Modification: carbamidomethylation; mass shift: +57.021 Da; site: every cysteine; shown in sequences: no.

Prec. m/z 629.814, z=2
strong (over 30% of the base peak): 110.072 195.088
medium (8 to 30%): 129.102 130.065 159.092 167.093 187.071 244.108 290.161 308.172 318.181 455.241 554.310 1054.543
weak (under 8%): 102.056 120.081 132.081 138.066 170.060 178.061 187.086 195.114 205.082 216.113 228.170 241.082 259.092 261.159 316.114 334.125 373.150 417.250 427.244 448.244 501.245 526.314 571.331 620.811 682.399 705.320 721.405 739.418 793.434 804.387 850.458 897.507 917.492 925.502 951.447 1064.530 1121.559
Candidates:
  HGLFVKGWEEG - 99%
Modified residues: none
Formula: C59H83N15O16
Calculated monoisotopic mass: 1257.6142 Da
Backbone bonds with an ion: 9 of 10
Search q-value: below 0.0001
Peaks accounted for: E immonium at 102.056, H immonium at 110.072, F immonium at 120.081, W immonium at 159.092, a2 at 167.093, y2-H2O at 187.071, b2 at 195.088, y2 at 205.082, internal-GW-CO at 216.113, internal-VK at 228.170, internal-EE-H2O at 241.082, internal-GW at 244.108, internal-EE at 259.092, internal-LF at 261.159, b3-H2O at 290.161, b3 at 308.172, y3-H2O at 316.114, internal-GLF at 318.181, y3 at 334.125, internal-GWE at 373.150, internal-GLFV at 417.250, a4 at 427.244, b4 at 455.241, internal-KGWE at 501.245, a5 at 526.314, b5 at 554.310, p-H2O(2+) at 620.811, b6 at 682.399, y6 at 705.320, b7-H2O at 721.405, b7 at 739.418, y7 at 804.387, a8 at 897.507, b8 at 925.502, y8 at 951.447, b9 at 1054.543, y9 at 1064.530, y10 at 1121.559

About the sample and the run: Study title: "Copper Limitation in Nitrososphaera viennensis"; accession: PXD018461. Sample organism: Nitrososphaera viennensis EN76. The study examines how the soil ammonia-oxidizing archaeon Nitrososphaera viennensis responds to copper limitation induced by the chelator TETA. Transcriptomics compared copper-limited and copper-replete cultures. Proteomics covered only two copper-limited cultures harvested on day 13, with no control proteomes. Recorded for this sample: strain: EN76; material: cells; treatment: copper limitation (TETA chelator); time: 13 days; extract: TRIzol protein extract. The protein sample was treated with trypsin for digestion. Instrument of acquisition: Q Exactive Plus. The peak lists were processed by MaxQuant, which moves fragments of known charge to their 1+ m/z.